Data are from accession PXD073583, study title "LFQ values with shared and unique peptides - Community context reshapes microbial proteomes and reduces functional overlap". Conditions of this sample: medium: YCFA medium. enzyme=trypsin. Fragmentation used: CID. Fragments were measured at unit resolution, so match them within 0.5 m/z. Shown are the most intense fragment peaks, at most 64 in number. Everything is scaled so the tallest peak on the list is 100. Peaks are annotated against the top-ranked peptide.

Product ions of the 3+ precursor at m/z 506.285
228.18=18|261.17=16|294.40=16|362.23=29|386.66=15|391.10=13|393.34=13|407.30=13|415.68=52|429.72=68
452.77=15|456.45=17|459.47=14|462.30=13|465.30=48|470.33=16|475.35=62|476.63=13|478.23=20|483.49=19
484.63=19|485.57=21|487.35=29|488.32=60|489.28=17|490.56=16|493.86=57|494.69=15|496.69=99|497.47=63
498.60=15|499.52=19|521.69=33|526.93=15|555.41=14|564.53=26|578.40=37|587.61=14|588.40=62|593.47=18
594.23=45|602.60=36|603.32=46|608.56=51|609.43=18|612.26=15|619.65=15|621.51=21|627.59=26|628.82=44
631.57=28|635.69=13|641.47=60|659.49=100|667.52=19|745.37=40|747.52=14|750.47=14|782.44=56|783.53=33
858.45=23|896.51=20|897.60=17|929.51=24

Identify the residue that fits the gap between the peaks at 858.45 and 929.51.
Gap: 71.06 | Match: alanine (A) | Residue mass: 71.04

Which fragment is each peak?
y3 +GGK 261.17
y4 +T 362.23
y5 +L 475.35
y6 +I 588.40
y7 +A 659.49
b6 745.37
b7 +I 858.45
b7++ 429.72
b8 +A 929.51
b8++ 465.30
b9++ +I 521.69
b10++ +L 578.40
b11++ +T 628.82
b8-H2O++ 456.45

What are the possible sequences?
1) KEMLQDIAILTGGK 99%

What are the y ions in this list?
y3, y4, y5, y6 and y7.